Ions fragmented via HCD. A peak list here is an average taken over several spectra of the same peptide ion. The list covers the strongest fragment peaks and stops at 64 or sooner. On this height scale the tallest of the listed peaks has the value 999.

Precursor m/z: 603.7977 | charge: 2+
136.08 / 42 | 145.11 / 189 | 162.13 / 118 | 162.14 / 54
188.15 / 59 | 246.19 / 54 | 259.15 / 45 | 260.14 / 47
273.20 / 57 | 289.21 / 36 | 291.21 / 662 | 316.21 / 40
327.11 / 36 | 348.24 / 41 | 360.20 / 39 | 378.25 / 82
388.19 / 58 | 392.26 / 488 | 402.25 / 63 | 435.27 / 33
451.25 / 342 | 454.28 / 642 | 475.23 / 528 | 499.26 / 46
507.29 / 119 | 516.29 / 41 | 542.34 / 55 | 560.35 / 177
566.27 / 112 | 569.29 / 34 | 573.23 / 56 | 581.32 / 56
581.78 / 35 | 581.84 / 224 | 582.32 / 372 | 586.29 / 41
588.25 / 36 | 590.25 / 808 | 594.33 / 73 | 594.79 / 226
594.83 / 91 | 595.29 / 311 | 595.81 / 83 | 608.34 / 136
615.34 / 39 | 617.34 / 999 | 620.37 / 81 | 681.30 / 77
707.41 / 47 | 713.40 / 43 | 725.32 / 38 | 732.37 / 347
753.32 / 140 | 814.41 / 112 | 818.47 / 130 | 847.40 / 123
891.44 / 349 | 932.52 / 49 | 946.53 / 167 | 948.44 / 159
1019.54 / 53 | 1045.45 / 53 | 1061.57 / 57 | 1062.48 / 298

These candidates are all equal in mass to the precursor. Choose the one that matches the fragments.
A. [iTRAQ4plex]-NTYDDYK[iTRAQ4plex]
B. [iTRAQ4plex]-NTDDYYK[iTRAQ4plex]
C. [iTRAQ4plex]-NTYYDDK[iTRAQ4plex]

(B)
Matched b and y ion counts: 8 for A, 11 for B and 5 for C.

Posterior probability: 0.99
Fragment matches:
  136.08 immonium Y
  145.11 cleaved tag
  259.15 b1
  273.20 y1-H2O
  291.21 y1
  360.20 b2
  454.28 y2
  475.23 b3
  573.23 b4-NH3
  590.25 b4
  594.79 p-H2O 2+
  595.29 p-NH3 2+
  617.34 y3
  725.32 a5
  732.37 y4
  753.32 b5
  847.40 y5
  948.44 y6